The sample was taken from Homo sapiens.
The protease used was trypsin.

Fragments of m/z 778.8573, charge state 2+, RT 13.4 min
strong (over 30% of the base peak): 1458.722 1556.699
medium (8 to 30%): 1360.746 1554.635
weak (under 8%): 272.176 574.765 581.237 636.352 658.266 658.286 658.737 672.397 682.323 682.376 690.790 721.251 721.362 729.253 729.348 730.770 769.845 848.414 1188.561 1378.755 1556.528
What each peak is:
272.18,y(2)+
848.41,y(7)+
574.77,y(10)++
658.27,y(11)++
581.24,b(5)+
769.85,parent-H2O++
1556.70,parent+
Sequence: KLS(ph)GDQPAART(ph)PR
Conf.: 90%
PTMs: phosphorylation on S3 and phosphorylation on T11
Calculated monoisotopic mass: 1555.6909 Da
Error: +5.9 ppm
Explained intensity: 48%
Cleavages seen: 5 of 12
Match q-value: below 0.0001
Source protein: Treacle protein (TCOF1, Q13428)
Location: 1348-1360
Observed mass: 1555.700 Da
Order not fixed by the main ion series: K1-L2, G4-D5, P7-T11, P12-R13